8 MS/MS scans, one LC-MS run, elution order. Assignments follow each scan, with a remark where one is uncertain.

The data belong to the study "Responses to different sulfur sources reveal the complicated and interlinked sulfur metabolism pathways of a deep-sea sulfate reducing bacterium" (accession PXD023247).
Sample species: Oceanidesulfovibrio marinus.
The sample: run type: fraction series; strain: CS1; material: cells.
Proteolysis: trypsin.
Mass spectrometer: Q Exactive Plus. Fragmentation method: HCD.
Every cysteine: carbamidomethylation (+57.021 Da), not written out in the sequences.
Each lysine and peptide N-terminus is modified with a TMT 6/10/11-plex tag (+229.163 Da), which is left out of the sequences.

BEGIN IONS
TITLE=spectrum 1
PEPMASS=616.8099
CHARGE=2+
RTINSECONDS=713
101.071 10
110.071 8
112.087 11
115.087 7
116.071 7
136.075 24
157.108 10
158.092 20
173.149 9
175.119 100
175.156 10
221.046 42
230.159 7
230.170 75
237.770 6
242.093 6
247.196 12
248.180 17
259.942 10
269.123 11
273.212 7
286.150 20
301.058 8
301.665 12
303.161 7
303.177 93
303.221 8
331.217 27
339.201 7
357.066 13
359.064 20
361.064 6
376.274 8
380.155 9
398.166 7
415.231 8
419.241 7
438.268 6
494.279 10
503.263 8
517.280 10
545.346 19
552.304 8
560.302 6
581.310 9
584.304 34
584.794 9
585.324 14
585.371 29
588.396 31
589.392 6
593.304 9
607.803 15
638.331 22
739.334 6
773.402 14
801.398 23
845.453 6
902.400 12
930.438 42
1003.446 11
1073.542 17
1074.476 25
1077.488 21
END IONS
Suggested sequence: TYSGYEQR
Match confidence: 0.99
Not ruled out: none
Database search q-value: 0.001
From protein: Transcription termination/antitermination protein NusG (nusG, A0A6P1ZHB7)
Termini: one end was not made by the enzyme
Assignments: 175.119 y(1), 303.177 y(2), 230.170 tag ion, 930.438 b(6), 331.217 b(1), 136.075 immonium Y, 801.398 b(5), 638.331 b(4), 286.150 y(2)-NH3, 158.092 y(1)-NH3, 607.803 p-H2O(2+), 773.402 a(5), 902.400 y(7), 112.087 immonium R-NH3, 494.279 b(2), 157.108 y(1)-H2O, 101.071 immonium Q, 581.310 b(3), 303.221 a(1), 739.334 y(6)

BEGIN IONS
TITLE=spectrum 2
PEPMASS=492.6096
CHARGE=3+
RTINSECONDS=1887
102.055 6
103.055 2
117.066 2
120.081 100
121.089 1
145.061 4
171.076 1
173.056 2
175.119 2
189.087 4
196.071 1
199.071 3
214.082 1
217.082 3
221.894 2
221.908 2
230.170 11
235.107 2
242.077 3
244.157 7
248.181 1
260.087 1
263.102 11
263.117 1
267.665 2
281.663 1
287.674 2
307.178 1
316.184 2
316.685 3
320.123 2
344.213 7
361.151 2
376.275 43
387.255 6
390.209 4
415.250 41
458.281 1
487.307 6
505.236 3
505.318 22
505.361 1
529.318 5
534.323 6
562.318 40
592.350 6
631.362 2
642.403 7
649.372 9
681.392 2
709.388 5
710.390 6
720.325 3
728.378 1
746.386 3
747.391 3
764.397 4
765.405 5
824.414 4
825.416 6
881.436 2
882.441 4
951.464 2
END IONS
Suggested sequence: VEALISQDGASR at M+1
Match confidence: 0.65
Not ruled out: none
Assignments: 230.170 tag ion, 642.403 b(4), 102.055 immonium E, 529.318 b(3), 390.209 y(4), 720.325 y(7), 505.236 y(5), 175.119 y(1), 458.281 b(2)

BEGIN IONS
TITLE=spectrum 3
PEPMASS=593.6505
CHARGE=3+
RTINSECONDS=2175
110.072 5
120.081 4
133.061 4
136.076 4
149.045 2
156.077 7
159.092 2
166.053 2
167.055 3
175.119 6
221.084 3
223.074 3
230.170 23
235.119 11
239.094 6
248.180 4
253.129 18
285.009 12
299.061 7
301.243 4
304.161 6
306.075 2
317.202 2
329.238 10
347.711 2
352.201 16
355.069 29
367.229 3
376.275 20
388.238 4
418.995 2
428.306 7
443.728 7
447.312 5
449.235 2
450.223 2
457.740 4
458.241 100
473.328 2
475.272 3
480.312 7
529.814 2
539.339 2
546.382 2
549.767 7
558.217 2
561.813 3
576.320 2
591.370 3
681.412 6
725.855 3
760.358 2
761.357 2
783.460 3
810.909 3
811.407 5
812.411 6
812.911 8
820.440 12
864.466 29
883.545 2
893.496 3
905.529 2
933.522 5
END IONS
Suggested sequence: VVYTGDPDSFAK, carrying a sodium ion in place of a proton (+21.982 Da) at an undetermined site
Match confidence: 0.90
Not ruled out: none
From protein: 2-amino-3,7-dideoxy-D-threo-hept-6-ulosonate synthase (DQK91_05050, A0A6P1ZKA1)
Assignments: 458.241 y(6)(2+), 864.466 b(6), 230.170 tag ion, 376.275 y(1), 329.238 b(1), 428.306 b(2), 681.412 y(4), 447.312 y(2), 120.081 immonium F, 136.076 immonium Y, 301.243 a(1), 591.370 b(3), 725.855 y(11)(2+), 449.235 y(6)-H2O(2+)

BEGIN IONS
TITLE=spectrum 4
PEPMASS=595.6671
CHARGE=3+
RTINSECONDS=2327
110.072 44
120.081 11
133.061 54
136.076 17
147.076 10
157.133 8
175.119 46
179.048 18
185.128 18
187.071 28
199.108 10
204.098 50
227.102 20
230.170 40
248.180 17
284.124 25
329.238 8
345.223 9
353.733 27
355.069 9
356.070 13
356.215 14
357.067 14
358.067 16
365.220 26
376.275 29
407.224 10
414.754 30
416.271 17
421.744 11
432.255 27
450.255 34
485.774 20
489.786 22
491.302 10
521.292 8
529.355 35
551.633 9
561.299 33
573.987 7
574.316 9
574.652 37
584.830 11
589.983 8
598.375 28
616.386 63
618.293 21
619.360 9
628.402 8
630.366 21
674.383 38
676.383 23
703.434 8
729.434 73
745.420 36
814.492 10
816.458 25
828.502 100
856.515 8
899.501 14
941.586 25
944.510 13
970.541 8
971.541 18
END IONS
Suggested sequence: VWILDDHGQDK at M+1
Match confidence: 0.90
Not ruled out: none
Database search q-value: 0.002
Assignments: 110.072 immonium H, 230.170 tag ion, 376.275 y(1), 676.383 y(4), 971.541 b(6), 407.224 y(5)(2+), 491.302 y(2), 619.360 y(3), 628.402 b(3), 856.515 b(5), 329.238 b(1)

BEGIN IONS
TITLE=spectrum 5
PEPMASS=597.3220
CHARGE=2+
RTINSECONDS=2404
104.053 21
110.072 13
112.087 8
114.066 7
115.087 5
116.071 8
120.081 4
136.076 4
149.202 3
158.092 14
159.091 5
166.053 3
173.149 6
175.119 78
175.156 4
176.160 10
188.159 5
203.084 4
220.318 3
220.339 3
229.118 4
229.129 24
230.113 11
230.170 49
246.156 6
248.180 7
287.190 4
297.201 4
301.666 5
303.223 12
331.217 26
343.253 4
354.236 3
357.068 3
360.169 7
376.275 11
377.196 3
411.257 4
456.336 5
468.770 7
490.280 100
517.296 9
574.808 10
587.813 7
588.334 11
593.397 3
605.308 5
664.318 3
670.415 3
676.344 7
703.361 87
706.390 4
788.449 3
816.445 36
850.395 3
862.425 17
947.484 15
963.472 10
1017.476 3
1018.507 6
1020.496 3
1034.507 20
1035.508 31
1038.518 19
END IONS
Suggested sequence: TWADLMAR at M+1
Match confidence: 0.99
Not ruled out: none
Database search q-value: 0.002
Assignments: 490.280 y(4), 703.361 b(4), 175.119 y(1), 230.170 tag ion, 816.445 b(5), 331.217 b(1), 229.129 y(2)-NH3, 104.053 immonium M, 862.425 y(7), 947.484 b(6), 158.092 y(1)-NH3, 303.223 a(1), 588.334 b(3), 517.296 b(2), 112.087 immonium R-NH3, 587.813 p-H2O(2+), 676.344 y(6), 360.169 y(3)-NH3, 246.156 y(2), 159.091 immonium W, 605.308 y(5), 203.084 int MA, 229.118 int DL, 377.196 y(3), 788.449 a(5)

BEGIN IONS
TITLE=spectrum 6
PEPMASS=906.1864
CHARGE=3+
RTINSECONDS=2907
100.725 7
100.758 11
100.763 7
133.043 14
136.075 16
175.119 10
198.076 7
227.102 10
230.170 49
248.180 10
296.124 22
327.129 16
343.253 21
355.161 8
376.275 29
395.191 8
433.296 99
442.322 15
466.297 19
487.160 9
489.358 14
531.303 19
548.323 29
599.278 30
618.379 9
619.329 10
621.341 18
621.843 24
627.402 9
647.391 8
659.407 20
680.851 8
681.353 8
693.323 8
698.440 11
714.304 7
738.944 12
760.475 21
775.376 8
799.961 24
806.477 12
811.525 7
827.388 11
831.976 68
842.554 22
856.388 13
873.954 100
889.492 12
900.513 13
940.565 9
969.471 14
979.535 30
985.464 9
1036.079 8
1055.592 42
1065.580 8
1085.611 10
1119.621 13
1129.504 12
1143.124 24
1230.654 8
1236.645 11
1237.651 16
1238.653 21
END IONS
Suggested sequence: LVNAALENGEKPFDIVN[+0.9840]GK
Match confidence: 0.99
Not ruled out: none
Assignments: 433.296 y(2), 831.976 y(11)(2+), 230.170 tag ion, 376.275 y(1), 548.323 y(3), 343.253 b(1), 760.475 y(5), 442.322 b(2), 1119.621 y(8), 900.513 p-NH3(3+), 738.944 y(9)(2+), 698.440 b(5), 627.402 b(4), 940.565 b(7), 647.391 y(4), 811.525 b(6)

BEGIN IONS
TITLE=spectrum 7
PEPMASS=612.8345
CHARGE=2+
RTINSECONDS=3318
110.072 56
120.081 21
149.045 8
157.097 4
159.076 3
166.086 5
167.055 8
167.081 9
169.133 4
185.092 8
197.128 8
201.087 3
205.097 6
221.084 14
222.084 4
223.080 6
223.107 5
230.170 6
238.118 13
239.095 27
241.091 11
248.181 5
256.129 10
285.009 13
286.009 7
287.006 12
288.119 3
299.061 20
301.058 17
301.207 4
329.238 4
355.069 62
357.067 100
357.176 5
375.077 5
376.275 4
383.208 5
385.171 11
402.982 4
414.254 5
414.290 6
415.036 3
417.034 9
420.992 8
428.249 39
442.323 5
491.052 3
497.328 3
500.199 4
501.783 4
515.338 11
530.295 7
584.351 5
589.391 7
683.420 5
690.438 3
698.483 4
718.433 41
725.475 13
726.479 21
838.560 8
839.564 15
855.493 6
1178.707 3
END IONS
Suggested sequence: VLFEHFGF
Match confidence: 0.99
Not ruled out: none
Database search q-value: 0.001
From protein: Transketolase (tkt, A0A6P1ZK50)
Termini: one end was not made by the enzyme
Assignments: 110.072 immonium H, 718.433 b(4), 428.249 b(5)(2+), 120.081 immonium F, 530.295 b(7)(2+), 589.391 b(3), 230.170 tag ion, 205.097 y(2)-H2O, 855.493 b(5), 166.086 y(1), 223.107 y(2), 442.323 b(2), 329.238 b(1), 501.783 b(6)(2+), 690.438 a(4)

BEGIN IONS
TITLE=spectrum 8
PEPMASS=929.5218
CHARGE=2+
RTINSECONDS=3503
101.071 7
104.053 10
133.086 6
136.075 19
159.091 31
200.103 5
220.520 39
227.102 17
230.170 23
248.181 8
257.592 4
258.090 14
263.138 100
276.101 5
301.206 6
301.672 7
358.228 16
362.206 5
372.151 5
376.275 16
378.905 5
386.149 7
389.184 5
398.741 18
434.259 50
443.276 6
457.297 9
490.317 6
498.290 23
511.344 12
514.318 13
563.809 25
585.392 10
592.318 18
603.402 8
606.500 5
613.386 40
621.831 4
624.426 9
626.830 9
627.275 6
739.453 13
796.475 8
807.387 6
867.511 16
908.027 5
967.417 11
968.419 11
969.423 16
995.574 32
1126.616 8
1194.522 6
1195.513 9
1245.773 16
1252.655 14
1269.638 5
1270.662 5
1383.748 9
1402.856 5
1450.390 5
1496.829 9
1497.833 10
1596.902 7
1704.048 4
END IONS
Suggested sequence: APILDGAQMGSLLVPF
Match confidence: 0.99
Not ruled out: none
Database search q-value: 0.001
From protein: Dissimilatory-type sulfite reductase subunit alpha (dsrA, A0A6P1ZMT0)
Termini: one end was not made by the enzyme
Assignments: 263.138 y(2), 995.574 b(8), 230.170 tag ion, 867.511 b(7), 258.090 int MGS-H2O, 1252.655 b(11)-H2O, 739.453 b(5), 511.344 b(3), 1497.833 b(13) M+1, 104.053 immonium M, 1383.748 b(12), 624.426 b(4), 1496.829 b(13), 796.475 b(6), 1126.616 b(9), 101.071 immonium Q, 301.206 b(1), 276.101 int MGS, 1270.662 b(11), 372.151 int DGAQ, 389.184 int MGSL, 362.206 y(3)